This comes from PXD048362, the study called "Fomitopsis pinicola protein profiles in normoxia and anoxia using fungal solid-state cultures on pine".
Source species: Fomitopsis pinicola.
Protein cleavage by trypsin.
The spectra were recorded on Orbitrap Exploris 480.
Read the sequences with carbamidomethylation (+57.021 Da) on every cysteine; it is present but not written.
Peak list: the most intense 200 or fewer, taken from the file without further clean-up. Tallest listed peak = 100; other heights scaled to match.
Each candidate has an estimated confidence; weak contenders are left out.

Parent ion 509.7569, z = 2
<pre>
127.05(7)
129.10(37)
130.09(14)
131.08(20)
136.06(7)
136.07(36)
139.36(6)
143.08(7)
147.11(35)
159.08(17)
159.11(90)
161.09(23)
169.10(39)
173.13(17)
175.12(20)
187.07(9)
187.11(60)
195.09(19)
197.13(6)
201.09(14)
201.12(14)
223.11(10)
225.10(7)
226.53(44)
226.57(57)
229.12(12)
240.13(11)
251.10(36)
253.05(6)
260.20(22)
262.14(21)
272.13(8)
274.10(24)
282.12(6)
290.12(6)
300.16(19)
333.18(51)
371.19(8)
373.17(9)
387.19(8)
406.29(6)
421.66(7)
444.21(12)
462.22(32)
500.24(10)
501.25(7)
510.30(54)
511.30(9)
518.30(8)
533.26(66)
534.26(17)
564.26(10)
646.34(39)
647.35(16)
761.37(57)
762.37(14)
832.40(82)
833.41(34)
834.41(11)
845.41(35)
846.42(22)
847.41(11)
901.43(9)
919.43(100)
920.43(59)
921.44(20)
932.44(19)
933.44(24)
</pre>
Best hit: VSADIAEADK
Certainty: 0.99
Molecular formula: C42H71N11O18 | Calculated mass: 1017.4979 Da | Mass error: +1.4 ppm | Backbone bonds with an ion: 9 of 9 | Neutral mass: 1017.499 Da
Peak annotations:
- y1, 147.11
- y2, 262.14
- y3, 333.18
- y4, 462.22
- y5, 533.26
- y6, 646.34
- y7, 761.37
- y8, 832.40
- y9, 919.43
- b2, 187.11
- b4, 373.17
- y1-18, 129.10
- y1-17, 130.09
- y4-18, 444.21
- y9-18, 901.43
- b2-18, 169.10
- b3-18, 240.13
- a2, 159.11
- internal-SA-28, 131.08
- internal-SA, 159.08
- internal-AD, 187.07
- internal-AE, 201.09
- internal-DI-28, 201.12
- internal-DI, 229.12
- internal-AEA, 272.13
- internal-SAD, 274.10
- internal-ADI, 300.16
- internal-ADIA, 371.19
- y5+i, 534.26
- y6+i, 647.35
- y7+i, 762.37
- y8+i, 833.41
- y8+2i, 834.41
- y9+i, 920.43
- y9+2i, 921.44